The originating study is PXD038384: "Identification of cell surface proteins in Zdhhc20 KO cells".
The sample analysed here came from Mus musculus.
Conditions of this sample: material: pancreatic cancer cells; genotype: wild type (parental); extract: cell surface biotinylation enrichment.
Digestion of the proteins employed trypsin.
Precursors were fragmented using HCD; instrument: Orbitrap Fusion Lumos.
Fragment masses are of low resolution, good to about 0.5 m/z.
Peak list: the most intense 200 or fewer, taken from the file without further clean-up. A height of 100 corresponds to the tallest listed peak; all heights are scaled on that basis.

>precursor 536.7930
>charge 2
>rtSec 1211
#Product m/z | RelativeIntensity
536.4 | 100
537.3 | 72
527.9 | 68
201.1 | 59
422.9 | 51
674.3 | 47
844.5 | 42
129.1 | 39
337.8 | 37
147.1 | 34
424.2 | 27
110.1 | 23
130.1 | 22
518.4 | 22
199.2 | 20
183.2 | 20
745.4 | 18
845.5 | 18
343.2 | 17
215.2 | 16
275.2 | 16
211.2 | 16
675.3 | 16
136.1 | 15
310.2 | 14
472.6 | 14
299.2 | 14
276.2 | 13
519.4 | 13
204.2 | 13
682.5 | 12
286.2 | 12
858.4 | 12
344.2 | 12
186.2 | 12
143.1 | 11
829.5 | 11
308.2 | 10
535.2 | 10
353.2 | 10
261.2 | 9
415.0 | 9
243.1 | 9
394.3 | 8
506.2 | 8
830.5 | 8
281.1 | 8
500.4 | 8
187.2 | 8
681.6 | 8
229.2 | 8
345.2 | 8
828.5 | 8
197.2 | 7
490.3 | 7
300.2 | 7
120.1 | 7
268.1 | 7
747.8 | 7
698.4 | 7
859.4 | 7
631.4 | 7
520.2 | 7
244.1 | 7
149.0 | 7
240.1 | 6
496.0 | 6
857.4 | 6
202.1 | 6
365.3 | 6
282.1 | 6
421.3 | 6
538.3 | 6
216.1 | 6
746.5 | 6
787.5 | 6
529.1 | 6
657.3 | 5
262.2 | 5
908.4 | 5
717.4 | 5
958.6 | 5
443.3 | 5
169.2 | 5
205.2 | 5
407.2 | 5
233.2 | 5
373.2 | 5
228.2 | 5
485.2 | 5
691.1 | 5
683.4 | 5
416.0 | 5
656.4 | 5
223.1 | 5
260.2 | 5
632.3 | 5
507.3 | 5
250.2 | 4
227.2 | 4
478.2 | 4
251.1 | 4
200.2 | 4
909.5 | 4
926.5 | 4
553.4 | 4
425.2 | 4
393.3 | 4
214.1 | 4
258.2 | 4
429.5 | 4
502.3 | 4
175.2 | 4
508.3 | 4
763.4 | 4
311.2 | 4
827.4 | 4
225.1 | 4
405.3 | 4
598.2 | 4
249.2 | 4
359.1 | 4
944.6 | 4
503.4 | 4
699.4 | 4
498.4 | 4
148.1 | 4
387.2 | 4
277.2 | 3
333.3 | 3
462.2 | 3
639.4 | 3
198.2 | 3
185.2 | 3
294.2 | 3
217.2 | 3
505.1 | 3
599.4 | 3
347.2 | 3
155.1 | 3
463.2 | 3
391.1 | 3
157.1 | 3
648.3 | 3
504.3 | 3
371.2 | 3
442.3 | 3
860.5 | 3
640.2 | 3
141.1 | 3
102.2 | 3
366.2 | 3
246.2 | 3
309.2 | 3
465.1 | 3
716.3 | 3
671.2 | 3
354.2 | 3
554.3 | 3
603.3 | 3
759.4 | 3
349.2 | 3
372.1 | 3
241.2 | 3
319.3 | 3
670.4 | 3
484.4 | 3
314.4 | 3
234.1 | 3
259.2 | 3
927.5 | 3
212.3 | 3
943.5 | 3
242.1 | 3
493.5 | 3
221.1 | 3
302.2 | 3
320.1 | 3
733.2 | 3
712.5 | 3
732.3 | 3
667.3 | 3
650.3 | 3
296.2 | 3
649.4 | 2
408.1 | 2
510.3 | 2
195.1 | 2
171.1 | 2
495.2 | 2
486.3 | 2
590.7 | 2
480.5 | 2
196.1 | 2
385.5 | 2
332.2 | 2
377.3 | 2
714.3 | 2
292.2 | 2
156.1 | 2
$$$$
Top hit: EVGIHLNYK (0.99)
Modifications: none
Monoisotopic mass: 1071.5713 Da
Precursor mass error: +0.1 ppm
Bonds covered: 7 of 8
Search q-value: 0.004
Organism: Mus musculus
Observed mass: 1071.571 Da
Order not fixed by the main ion series: H5-L6
Peak assignments: 527.9 is prec-H2O 2+; 201.1 is a2; 422.9 is y7 2+; 674.3 is y5; 844.5 is y7; 129.1 is y1-H2O; 337.8 is y5 2+; 147.1 is y1; 424.2 is y3; 110.1 is H immonium; 745.4 is b7-H2O; 845.5 is y7 iso1; 211.2 is b2-H2O; 675.3 is y5 iso1; 136.1 is Y immonium; 310.2 is y2; 286.2 is b3; 394.3 is y6 2+; 229.2 is b2; 268.1 is b3-H2O; 631.4 is b6-H2O; 787.5 is y6; 908.4 is b8-H2O; 926.5 is b8; 425.2 is y3 iso1; 763.4 is b7; 927.5 is b8 iso1; 943.5 is y8